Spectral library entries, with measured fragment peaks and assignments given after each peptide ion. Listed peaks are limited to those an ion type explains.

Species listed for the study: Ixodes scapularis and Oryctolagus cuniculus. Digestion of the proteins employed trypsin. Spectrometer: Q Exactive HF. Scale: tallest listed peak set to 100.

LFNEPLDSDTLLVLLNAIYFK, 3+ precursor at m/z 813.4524
- 185.166	11 int(LV-CO)
- 213.161	23 int(LV)
- 226.084	11 int(NE-H2O)
- 233.167	32 a(2)
- 244.094	25 int(NE)
- 261.161	27 b(2)
- 262.119	9 int(FN)
- 294.182	52 y(2)
- 299.173	33 int(LNA)
- 326.245	11 int(LLV)
- 375.204	21 b(3)
- 457.248	100 y(3)
- 462.239	11 int(NAIY)
- 504.250	29 b(4)
- 528.231	21 int(PLDSD)
- 570.336	36 y(4)
- 641.370	13 y(5)
- 714.380	9 b(6)
- 755.414	82 y(6)
- 868.498	98 y(7)
- 981.584	61 y(8)
- 1080.647	47 y(9)
- 1114.512	30 b(10)-H2O
- 1132.525	27 b(10)
- 1193.743	11 y(10)
- 1245.609	43 b(11)
- 1358.683	22 b(12)
Confidence in the match: very high, 99%

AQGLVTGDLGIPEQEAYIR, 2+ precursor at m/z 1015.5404
- 171.114	4 int(GL)
- 175.120	14 y(1)
- 183.078	4 b(2)-NH3
- 200.104	8 b(2)
- 201.125	5 int(VT)
- 240.100	3 b(3)-NH3
- 257.126	18 b(3)
- 270.183	5 int(GLV)
- 299.173	6 int(QGL)
- 342.216	10 a(4)
- 370.210	5 b(4)
- 469.283	4 b(5)
- 522.308	5 y(4)
- 651.353	4 y(5)
- 779.420	7 y(6)
- 1005.508	100 y(8)
- 1118.594	10 y(9)
- 1175.613	30 y(10)
- 1288.696	14 y(11)
- 1403.718	5 y(12)
- 1460.758	14 y(13)
- 1561.796	19 y(14)
- 1660.887	8 y(15)
Confidence in the match: very high, 99%